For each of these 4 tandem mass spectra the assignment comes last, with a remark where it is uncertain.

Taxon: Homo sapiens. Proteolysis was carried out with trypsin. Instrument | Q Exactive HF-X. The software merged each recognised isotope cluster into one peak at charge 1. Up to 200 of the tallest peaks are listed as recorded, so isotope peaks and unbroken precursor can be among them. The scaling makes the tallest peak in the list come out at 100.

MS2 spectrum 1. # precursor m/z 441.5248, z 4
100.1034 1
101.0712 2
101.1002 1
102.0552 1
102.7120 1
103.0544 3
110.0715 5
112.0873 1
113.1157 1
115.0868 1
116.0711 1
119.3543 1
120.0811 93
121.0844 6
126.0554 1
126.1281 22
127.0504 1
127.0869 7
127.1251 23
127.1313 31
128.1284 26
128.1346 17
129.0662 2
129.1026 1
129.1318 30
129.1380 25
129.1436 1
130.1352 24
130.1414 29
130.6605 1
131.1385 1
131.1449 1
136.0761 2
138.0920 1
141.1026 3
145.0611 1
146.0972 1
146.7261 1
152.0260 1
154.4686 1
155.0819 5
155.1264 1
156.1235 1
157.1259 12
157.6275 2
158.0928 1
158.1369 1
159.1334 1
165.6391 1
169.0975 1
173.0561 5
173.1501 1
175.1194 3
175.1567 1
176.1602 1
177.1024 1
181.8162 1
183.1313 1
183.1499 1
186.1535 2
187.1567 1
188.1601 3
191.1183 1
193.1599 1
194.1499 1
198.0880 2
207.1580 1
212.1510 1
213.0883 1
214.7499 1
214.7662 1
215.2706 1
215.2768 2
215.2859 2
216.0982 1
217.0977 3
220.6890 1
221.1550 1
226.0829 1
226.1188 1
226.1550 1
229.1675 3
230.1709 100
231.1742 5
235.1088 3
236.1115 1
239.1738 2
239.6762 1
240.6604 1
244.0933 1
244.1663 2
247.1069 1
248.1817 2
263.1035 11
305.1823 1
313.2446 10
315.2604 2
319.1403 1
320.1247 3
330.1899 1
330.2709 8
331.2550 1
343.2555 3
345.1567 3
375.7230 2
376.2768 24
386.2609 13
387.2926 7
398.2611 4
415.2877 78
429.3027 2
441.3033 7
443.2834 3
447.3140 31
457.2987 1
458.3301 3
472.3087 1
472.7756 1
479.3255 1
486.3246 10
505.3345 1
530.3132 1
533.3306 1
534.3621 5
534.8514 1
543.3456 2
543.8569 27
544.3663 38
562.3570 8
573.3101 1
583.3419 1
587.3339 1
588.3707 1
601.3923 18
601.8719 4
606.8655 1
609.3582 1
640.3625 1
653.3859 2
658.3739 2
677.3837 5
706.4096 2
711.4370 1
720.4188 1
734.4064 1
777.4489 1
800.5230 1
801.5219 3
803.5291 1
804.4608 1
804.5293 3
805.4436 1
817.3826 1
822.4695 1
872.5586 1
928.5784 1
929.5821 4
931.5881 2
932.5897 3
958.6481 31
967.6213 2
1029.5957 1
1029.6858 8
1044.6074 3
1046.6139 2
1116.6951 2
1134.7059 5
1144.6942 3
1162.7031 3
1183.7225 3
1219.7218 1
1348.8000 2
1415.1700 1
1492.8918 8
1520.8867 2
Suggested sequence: GK(tmt)FDGAK(tmt)GPAK(tmt) (confident)
Formula: C72[13C]12H138N17[15N]3O20 | Calculated mass: 1762.0710 Da | Mass error: -0.5 ppm | Cleavages seen: 9 of 10 | Protein match: High mobility group protein B3 (HMGB3, O15347) | Precursor neutral mass: 1762.070 Da
Fragment ions: 101.07 (GA-28 internal), 120.08 (imm F), 121.08 (imm F M+1), 126.13 (reporter), 127.09 (GP-28 internal), 127.13 (reporter), 127.13 (reporter), 128.13 (reporter), 128.13 (reporter), 129.07 (GA internal), 129.13 (reporter), 129.14 (reporter), 129.14 (reporter), 130.14 (reporter), 130.14 (reporter), 131.14 (reporter), 131.14 (reporter), 141.10 (PA-28 internal), 145.06 (DG-28 internal), 155.08 (GP internal), 169.10 (PA internal), 173.06 (DG internal), 226.12 (GPA internal), 230.17 (intact tag), 231.17 (intact tag M+1), 235.11 (FD-28 internal), 236.11 (FD-28 internal M+1), 244.09 (DGA internal), 263.10 (FD internal), 320.12 (FDG internal), 330.19 (b4-18^2), 376.28 (y1), 387.29 (a2), 398.26 (b2-17), 415.29 (b2), 429.30 (y2-18), 447.31 (y2), 486.32 (GAK(tmt) internal), 505.33 (K(tmt)F internal), 534.36 (a3), 543.35 (GAK(tmt)G internal), 543.86 (y7^2), 544.37 (y3), 562.36 (b3), 601.39 (y4), 677.38 (b4), 706.41 (a5), 734.41 (b5), 777.45 (a6), 805.44 (b6), 958.65 (y5), 1029.69 (y6), 1134.71 (a7), 1144.69 (b7-18), 1162.70 (b7), 1183.72 (y8-18), 1219.72 (b8), 1348.80 (y9)

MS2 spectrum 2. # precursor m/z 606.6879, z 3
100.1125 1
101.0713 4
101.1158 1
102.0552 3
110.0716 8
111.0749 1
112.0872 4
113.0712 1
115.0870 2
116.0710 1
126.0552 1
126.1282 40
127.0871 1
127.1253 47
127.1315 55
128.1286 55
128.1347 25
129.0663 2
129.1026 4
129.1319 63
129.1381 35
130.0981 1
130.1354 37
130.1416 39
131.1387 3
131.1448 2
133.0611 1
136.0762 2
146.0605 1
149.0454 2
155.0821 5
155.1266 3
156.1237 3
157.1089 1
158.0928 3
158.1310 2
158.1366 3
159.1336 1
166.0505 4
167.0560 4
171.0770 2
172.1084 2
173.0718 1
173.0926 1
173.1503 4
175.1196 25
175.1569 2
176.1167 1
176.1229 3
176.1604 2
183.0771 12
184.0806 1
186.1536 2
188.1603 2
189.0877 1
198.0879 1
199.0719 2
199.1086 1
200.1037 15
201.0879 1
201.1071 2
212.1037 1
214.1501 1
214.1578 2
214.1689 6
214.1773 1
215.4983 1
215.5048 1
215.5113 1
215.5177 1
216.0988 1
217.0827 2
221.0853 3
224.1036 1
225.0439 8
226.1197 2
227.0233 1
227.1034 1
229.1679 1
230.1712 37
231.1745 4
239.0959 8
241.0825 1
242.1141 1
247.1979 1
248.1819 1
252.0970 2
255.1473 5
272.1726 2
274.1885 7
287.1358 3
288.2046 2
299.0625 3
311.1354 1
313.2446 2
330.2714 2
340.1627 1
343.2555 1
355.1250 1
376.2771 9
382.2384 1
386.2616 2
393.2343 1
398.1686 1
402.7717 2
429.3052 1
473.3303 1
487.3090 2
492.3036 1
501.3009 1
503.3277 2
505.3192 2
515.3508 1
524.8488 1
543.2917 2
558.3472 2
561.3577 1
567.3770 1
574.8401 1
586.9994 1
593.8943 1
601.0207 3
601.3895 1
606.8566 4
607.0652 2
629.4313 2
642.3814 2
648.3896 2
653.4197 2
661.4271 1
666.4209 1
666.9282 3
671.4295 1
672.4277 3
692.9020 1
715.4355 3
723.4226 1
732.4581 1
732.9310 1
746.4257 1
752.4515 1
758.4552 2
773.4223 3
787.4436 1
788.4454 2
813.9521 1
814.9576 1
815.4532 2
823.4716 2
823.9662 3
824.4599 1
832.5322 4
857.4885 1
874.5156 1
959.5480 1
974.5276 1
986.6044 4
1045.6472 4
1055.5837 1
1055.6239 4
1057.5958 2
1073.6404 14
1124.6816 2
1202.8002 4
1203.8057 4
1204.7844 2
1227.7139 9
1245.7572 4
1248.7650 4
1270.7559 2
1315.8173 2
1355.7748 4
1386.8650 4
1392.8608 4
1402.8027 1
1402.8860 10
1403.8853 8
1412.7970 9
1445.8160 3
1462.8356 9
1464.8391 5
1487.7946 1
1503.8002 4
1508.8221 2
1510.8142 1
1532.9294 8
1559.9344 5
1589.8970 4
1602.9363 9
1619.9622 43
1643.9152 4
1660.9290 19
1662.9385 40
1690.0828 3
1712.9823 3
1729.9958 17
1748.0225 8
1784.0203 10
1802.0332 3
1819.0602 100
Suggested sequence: AQSEAEK(tmt)LAK(tmt)ER (possible)
Precursor neutral mass: 1817.042 Da
Fragment ions: 101.07 (imm Q), 102.06 (imm E), 112.09 (imm R-17), 126.13 (reporter), 127.13 (reporter), 127.13 (reporter), 128.13 (reporter), 128.13 (reporter), 129.13 (reporter), 129.14 (reporter), 130.14 (reporter), 130.14 (reporter), 131.14 (reporter), 131.14 (reporter), 157.11 (y1-18), 158.09 (y1-17), 172.11 (a2), 175.12 (y1), 176.12 (y1 M+1), 183.08 (b2-17), 184.08 (b2-17 M+1), 200.10 (b2), 201.11 (b2 M+1), 230.17 (intact tag), 231.17 (intact tag M+1), 287.14 (b3), 398.17 (b4-18), 661.43 (y3), 666.42 (y7^2), 715.44 (y4-17), 732.46 (y4), 1202.80 (y6), 1203.81 (y6 M+1), 1402.89 (y8), 1403.89 (y8 M+1), 1730.00 (y11-17)

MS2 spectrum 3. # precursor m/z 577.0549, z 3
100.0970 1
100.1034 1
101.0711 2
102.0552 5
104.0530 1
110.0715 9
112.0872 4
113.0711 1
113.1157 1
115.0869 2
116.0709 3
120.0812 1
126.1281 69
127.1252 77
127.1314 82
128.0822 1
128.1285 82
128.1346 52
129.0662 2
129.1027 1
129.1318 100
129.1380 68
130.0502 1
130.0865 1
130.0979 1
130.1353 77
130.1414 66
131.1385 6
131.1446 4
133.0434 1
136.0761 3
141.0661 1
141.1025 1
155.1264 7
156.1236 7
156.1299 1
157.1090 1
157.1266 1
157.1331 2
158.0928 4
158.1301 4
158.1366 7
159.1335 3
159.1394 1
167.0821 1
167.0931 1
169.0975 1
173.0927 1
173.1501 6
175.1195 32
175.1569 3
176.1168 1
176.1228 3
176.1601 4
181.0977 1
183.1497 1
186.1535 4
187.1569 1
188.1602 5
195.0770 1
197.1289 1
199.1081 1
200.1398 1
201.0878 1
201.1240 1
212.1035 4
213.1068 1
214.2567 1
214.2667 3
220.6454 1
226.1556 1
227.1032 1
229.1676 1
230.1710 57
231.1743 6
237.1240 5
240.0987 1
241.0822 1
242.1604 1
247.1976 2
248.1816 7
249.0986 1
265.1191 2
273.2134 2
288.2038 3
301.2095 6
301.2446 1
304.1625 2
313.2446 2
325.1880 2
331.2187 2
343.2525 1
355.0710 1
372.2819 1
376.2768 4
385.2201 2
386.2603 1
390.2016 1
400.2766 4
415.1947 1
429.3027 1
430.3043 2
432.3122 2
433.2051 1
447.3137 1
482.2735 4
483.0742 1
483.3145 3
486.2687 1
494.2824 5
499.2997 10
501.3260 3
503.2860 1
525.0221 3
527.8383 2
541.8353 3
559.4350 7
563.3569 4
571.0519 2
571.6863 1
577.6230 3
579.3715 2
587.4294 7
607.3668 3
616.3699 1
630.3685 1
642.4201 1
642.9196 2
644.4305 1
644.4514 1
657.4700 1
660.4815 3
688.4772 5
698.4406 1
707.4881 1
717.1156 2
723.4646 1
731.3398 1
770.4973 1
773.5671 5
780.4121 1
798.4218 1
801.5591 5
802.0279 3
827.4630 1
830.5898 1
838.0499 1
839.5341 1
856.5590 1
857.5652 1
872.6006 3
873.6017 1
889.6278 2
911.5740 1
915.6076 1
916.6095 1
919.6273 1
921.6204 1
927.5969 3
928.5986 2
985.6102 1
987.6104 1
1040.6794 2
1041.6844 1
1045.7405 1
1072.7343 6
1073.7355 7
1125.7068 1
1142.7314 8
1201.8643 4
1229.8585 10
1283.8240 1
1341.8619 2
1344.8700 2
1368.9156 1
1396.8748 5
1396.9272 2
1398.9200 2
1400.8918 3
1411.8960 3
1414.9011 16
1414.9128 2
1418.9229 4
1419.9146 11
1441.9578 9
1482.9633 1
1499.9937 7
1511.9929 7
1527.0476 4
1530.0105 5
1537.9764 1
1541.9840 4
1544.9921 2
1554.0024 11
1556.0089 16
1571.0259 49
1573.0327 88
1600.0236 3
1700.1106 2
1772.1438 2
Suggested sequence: (tmt)-K(tmt)TLAK(tmt)PNIR picked at isotope +1 (confident)
Formula: C70[13C]12H145N18[15N]3O18 | Calculated mass: 1727.1390 Da | Cleavages seen: 7 of 8 | Protein match: Trifunctional enzyme subunit beta, mitochondrial (HADHB, P55084) | Precursor neutral mass: 1728.143 Da (M+1 peak)
Fragment ions: 112.09 (imm R-17), 126.13 (reporter), 127.13 (reporter), 127.13 (reporter), 128.13 (reporter), 128.13 (reporter), 129.13 (reporter), 129.14 (reporter), 130.14 (reporter), 130.14 (reporter), 131.14 (reporter), 131.14 (reporter), 157.11 (y1-18), 158.09 (y1-17), 175.12 (y1), 176.12 (y1 M+1), 230.17 (intact tag), 231.17 (intact tag M+1), 288.20 (y2), 385.22 (y3-17), 482.27 (y4-17), 499.30 (y4), 559.44 (a1), 571.05 (p-17^3), 587.43 (b1), 660.48 (a2), 688.48 (b2), 773.57 (a3), 801.56 (b3), 839.53 (y5-17), 856.56 (y5), 857.57 (y5 M+1), 872.60 (b4), 873.60 (b4 M+1), 927.60 (y6), 928.60 (y6 M+1), 1040.68 (y7), 1041.68 (y7 M+1), 1201.86 (a5), 1229.86 (b5)

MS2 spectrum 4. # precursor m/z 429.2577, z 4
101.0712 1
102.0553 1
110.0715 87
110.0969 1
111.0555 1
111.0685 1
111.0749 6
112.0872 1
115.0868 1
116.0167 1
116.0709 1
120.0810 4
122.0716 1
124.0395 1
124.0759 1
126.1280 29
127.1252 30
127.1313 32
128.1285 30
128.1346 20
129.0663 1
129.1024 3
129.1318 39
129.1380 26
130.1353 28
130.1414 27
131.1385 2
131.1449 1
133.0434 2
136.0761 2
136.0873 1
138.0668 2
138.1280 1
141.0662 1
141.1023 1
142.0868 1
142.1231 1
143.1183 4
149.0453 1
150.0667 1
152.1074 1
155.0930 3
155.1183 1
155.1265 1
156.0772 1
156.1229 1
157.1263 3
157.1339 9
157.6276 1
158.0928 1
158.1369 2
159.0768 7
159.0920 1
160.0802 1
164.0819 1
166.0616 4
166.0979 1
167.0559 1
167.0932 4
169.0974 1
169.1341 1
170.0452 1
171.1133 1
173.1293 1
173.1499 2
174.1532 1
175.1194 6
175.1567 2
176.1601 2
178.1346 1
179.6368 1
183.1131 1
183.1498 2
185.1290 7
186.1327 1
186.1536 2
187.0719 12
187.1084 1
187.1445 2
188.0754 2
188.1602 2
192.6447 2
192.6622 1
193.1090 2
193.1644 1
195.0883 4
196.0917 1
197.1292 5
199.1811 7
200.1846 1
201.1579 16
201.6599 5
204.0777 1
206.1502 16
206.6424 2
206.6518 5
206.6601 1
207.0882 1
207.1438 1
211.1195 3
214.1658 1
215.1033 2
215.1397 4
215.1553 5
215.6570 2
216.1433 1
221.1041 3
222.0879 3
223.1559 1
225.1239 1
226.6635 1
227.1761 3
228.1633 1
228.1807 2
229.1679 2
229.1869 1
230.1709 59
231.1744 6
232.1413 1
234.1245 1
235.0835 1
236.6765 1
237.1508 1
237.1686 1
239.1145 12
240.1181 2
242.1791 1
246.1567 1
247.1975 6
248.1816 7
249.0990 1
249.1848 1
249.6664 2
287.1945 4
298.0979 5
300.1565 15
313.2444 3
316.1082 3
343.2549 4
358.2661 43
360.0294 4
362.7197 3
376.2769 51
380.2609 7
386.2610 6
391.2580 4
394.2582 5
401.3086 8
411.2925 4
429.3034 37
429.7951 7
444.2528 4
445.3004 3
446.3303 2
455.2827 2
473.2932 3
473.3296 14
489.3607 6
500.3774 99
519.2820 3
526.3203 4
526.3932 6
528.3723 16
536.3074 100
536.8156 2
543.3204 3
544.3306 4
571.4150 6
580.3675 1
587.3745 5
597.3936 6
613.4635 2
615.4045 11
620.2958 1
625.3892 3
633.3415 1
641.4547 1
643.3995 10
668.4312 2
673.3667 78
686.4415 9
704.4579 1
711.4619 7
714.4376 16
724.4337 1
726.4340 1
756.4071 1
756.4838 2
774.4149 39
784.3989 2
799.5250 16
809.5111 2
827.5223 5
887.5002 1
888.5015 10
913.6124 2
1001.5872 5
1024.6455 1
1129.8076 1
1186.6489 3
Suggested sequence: (tmt)-KAVDALLTHC(cam)K(tmt) (probable)
Formula: C70[13C]8H134N18[15N]2O20S | Calculated mass: 1713.0013 Da | Mass error: +0.2 ppm | Cleavages seen: 10 of 10 | Protein match: Ribosomal L1 domain-containing protein 1 (RSL1D1, O76021) | Precursor neutral mass: 1713.002 Da
Fragment ions: 110.07 (imm H), 126.13 (reporter), 127.13 (reporter), 127.13 (reporter), 128.13 (reporter), 128.13 (reporter), 129.13 (reporter), 129.14 (reporter), 130.14 (reporter), 130.14 (reporter), 131.14 (reporter), 131.14 (reporter), 133.04 (imm C(cam)), 143.12 (AV-28 internal), 157.13 (AL-28 internal), 158.14 (AL-28 internal M+1), 159.08 (DA-28 internal), 160.08 (DA-28 internal M+1), 171.11 (AV internal), 179.64 (b1^2), 185.13 (AL internal), 186.13 (AL internal M+1), 187.07 (DA internal), 187.11 (VD-28 internal), 187.14 (LT-28 internal), 188.08 (DA internal M+1), 197.13 (LT-18 internal), 199.18 (LL-28 internal), 200.18 (LL-28 internal M+1), 206.15 (b2-18^2), 206.64 (b2-17^2), 206.65 (b2-18^2 M+1), 211.12 (TH-28 internal), 215.10 (VD internal), 215.14 (LT internal), 215.16 (b2^2), 215.66 (b2^2 M+1), 216.14 (LT internal M+1), 221.10 (TH-18 internal), 227.18 (LL internal), 230.17 (intact tag), 231.17 (intact tag M+1), 239.11 (TH internal), 240.12 (TH internal M+1), 298.10 (HC(cam) internal), 300.16 (DAL internal), 358.27 (b1), 376.28 (y1), 401.31 (a2), 411.29 (b2-18), 444.25 (y5^2), 500.38 (a3), 519.28 (y2-17), 528.37 (b3), 536.31 (y2), 615.40 (a4), 625.39 (b4-18), 643.40 (b4), 673.37 (y3), 686.44 (a5), 714.44 (b5), 756.41 (y4-18), 774.41 (y4), 799.53 (a6), 809.51 (b6-18), 827.52 (b6), 887.50 (y5), 1186.65 (y8)